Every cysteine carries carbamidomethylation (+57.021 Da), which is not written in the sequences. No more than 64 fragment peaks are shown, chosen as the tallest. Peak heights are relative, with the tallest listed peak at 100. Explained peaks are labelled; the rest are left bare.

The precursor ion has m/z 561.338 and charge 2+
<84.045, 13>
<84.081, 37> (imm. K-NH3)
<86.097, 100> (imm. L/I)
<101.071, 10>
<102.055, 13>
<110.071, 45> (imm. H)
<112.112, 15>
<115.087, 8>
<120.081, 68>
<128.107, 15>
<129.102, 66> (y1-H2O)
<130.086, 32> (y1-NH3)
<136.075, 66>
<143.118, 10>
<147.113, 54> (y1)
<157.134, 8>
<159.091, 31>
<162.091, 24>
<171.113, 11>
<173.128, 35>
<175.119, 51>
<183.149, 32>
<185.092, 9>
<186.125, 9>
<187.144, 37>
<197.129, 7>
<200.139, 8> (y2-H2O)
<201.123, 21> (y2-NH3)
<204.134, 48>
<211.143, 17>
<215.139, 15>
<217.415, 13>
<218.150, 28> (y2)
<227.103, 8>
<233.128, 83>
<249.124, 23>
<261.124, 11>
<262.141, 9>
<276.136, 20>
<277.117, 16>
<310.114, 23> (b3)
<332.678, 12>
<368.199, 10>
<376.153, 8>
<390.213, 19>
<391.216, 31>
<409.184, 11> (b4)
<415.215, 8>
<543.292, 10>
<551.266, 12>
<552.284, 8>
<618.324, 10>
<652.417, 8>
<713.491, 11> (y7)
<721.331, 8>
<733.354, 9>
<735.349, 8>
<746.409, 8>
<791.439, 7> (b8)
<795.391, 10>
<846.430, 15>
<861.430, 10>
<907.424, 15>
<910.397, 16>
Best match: GDHVIGIVIAK
Confidence in the match: 99%
Close rivals: none found
Modified residues: none; Chemical formula: C51H88N14O14; Calculated monoisotopic mass: 1120.6604 Da; Bonds covered: 5 of 10; Protein match: Exosome complex component RRP40 (Exosc3, Q7TQK4); Residues: 113-123; Species: Mus musculus; Measured neutral mass: 1120.661 Da; Residues whose order the peaks leave open: G1-H3, I5-V8

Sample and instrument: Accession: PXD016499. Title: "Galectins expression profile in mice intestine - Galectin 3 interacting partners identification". Organism: Mus musculus. The study asks whether glycolipid- and galectin-driven (GL-Lect) endocytosis operates in mouse intestinal enterocytes. Galectins in jejunum enterocyte lysates were enriched with lactose beads and identified by MS. His-tagged galectin-3 bound to jejunum (versus PBS alone) was pulled down with Ni-NTA to identify its binding partners. Conditions of this sample: strain: C57BL/6; material: jejunum enterocytes. The sample was digested using trypsin. Fragmentation: HCD.